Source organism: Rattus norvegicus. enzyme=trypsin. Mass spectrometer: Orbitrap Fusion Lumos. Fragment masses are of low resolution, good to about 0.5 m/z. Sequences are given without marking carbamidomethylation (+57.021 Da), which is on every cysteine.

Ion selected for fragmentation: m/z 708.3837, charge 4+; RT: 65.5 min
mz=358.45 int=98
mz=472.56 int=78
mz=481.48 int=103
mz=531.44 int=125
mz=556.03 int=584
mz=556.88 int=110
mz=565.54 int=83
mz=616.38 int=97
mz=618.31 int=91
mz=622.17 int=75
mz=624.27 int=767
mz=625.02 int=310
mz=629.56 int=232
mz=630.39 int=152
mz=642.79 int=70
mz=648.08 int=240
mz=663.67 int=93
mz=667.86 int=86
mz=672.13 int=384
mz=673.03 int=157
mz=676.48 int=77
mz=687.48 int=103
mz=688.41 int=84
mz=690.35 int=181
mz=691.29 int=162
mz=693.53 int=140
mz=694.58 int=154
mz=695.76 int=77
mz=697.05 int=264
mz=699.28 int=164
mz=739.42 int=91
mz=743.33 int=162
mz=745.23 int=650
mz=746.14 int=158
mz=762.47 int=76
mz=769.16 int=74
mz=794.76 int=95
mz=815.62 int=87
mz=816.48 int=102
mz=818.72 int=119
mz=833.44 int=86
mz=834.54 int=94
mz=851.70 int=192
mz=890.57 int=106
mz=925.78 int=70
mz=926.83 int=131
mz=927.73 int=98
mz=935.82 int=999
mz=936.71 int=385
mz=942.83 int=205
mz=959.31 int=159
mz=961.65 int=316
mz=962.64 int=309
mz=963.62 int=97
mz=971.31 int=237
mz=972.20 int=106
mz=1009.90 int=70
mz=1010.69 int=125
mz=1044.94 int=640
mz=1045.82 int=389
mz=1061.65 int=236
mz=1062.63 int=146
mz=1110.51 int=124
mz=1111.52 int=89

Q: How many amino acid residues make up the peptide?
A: Length: 27 residues.

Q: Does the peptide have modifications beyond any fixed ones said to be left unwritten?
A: No modifications to list.

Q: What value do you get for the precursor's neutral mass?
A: Evaluating 4 × (m/z − 1.00728) gives 2829.506 Da.

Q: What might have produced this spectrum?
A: KLGGNCIFAPANVTSEKEVQAALTLAK, very high, 99%

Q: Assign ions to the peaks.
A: 616.38 y6 | 687.48 y7 +A | 815.62 y8 +Q | 694.58 y13^2 | 745.23 y14^2 +T | 851.70 y16^2 +NV | 935.82 y18^2 +PA | 624.27 y18^3 | 971.31 y19^2 +A | 1044.94 y20^2 +F | 743.33 b7 | 890.57 b8 +F | 961.65 b9 +A | 481.48 b9^2 | 565.54 b11^2 +PA | 622.17 b12^2 +N | 672.13 b13^2 +V | 959.31 b18^2

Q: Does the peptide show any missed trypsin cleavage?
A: The chain stayed uncut after K1 and K17, which makes 2.

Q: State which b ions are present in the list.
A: b7, b8, b9, b11, b12, b13 and b18.

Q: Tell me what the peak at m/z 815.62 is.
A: What appears at m/z 815.62 is y8, namely the last 8 residues (QAALTLAK), charge 1+.

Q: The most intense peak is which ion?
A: Assignment for m/z 935.82: y18^2, i.e. the last 18 residues (PANVTSEKEVQAALTLAK), charge 2+.